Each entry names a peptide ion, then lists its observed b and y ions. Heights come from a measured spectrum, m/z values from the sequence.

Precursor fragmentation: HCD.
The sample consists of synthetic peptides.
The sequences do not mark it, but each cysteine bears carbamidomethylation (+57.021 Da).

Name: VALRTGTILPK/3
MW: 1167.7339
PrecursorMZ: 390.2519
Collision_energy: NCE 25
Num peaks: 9
147.113 3 y1
171.113 8 b2
244.166 38 y2
357.250 4 y3
443.279 2 y8++
499.821 53 y9++
535.340 100 y10++
699.415 2 b7
812.499 2 b8

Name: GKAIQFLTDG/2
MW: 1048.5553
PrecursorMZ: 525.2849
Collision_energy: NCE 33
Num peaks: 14
186.124 36 b2
191.066 100 y2
249.655 6 b5++
257.161 17 b3
292.114 56 y3
323.190 5 b6++
370.245 32 b4
405.198 8 y4
430.255 10 b8++
498.303 31 b5
552.266 5 y5
645.372 79 b6
758.456 36 b7
859.504 15 b8

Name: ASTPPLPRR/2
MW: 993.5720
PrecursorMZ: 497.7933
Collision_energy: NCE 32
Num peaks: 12
159.076 4 b2
175.119 15 y1
319.708 8 y5++
368.235 100 y6++
418.759 16 y7++
428.273 8 y3
462.275 8 y8++
541.357 2 y4
638.410 22 y5
735.462 24 y6
820.468 5 b8
836.510 1 y7

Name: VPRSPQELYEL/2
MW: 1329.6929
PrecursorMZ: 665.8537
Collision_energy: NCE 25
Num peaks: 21
132.102 5 y1
197.128 5 b2
261.145 25 y2
353.230 6 b3
397.711 15 b7++
424.208 24 y3
440.262 13 b4
454.253 40 b8++
535.785 49 b9++
537.292 5 y4
600.306 100 b10++
616.320 12 y10++
665.373 38 b6
794.416 33 b7
891.446 2 y7
907.500 95 b8
978.478 2 y8
1070.563 83 b9
1134.579 3 y9
1199.605 14 b10
1231.632 4 y10

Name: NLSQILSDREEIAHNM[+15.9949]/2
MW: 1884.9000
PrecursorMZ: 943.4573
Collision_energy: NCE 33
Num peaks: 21
166.053 25 y1
228.134 100 b2
280.096 69 y2
315.166 21 b3
417.155 80 y3
443.225 32 b4
488.192 38 y4
556.309 32 b5
643.323 8 b11++
730.319 11 y6
803.913 32 b14++
829.894 18 y14++
860.934 20 b15++
1156.596 10 b10
1217.521 14 y10
1285.638 61 b11
1330.606 14 y11
1398.722 19 b12
1443.690 11 y12
1469.759 92 b13
1606.818 15 b14

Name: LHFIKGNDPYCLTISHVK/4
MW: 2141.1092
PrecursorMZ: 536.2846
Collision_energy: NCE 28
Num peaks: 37
147.113 15 y1
235.640 3 y4++
246.181 6 y2
251.150 43 b2
292.182 8 y5++
342.706 15 y6++
383.240 7 y3
398.219 14 b3
399.248 4 y7++
449.217 5 b11+++
463.248 18 b8++
470.272 54 y4
479.263 4 y8++
482.906 4 y12+++
511.303 10 b4
511.775 19 b9++
520.594 21 b13+++
582.307 2 y15+++
583.356 74 y5
593.306 62 b10++
609.321 16 y10++
631.329 12 y16+++
632.986 3 b16+++
666.008 2 b17+++
666.834 3 y11++
673.322 67 b11++
677.016 5 y17+++
684.404 100 y6
723.856 3 y12++
729.864 17 b12++
780.387 7 b13++
797.488 29 y7
816.414 5 y14++
880.445 2 b15++
925.489 7 b8
957.519 9 y8
1185.605 2 b10

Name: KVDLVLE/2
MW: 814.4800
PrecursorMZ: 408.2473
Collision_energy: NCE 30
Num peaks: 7
148.060 100 y1
228.171 3 b2
261.145 53 y2
343.198 10 b3
456.282 24 b4
555.350 80 b5
668.434 22 b6

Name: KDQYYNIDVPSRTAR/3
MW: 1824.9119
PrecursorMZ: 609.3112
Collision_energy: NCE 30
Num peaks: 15
175.119 4 y1
244.129 6 b2
344.198 4 y6++
372.188 2 b3
393.733 100 y7++
451.246 4 y8++
564.810 9 y10++
646.341 19 y11++
687.390 2 y6
698.314 2 b5
727.873 21 y12++
786.458 4 y7
791.902 28 y13++
849.416 53 y14++
1040.468 17 b8

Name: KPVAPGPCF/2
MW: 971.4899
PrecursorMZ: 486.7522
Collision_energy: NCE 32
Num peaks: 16
166.086 34 y1
226.155 7 b2
275.671 1 b6++
324.197 4 b7++
325.223 20 b3
326.117 14 y2
396.261 38 b4
404.213 5 b8++
423.170 17 y3
480.191 6 y4
493.313 4 b5
550.335 100 b6
577.244 30 y5
647.388 6 b7
648.281 11 y6
807.418 21 b8

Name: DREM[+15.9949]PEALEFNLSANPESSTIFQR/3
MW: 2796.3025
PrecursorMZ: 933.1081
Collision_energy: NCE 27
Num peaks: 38
175.119 8 y1
303.178 6 y2
401.178 1 b3
423.177 3 b7++
450.246 21 y3
479.719 5 b8++
532.772 35 y9++
544.240 14 b9++
548.213 12 b4
563.330 6 y4
589.794 4 y10++
617.774 9 b10++
664.378 8 y5
674.796 16 b11++
725.370 2 y13++
731.338 29 b12++
751.410 13 y6
774.309 6 b6
774.854 8 b13++
810.372 2 b14++
838.442 25 y7
845.346 12 b7
867.394 3 b15++
958.430 22 b8
967.484 7 y8
1064.537 100 y9
1087.472 34 b9
1178.580 30 y10
1234.541 13 b10
1249.617 19 y11
1336.649 23 y12
1348.584 14 b11
1449.733 4 y13
1461.668 7 b12
1548.700 3 b13
1563.776 3 y14
1619.737 5 b14
1733.780 8 b15

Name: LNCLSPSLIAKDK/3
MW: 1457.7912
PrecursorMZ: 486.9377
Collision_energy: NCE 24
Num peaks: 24
147.113 4 y1
228.134 28 b2
262.140 4 y2
287.682 7 y5++
344.224 3 y6++
388.165 15 b3
390.235 4 y3
436.266 32 y8++
461.272 23 y4
479.782 62 y9++
501.249 3 b4
536.324 28 y10++
574.356 20 y5
588.281 4 b5
616.339 100 y11++
656.850 2 b12++
673.361 56 y12++
687.440 7 y6
772.366 4 b7
774.472 5 y7
871.525 16 y8
885.450 4 b8
958.557 14 y9
1071.641 4 y10

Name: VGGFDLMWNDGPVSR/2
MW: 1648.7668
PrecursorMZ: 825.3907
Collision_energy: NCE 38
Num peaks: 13
157.097 9 b2
175.119 12 y1
214.119 12 b3
262.151 9 y2
458.272 7 y4
476.214 5 b5
515.294 100 y5
630.321 9 y6
744.363 21 y7
930.443 44 y8
1061.483 32 y9
1174.567 12 y10
1289.594 9 y11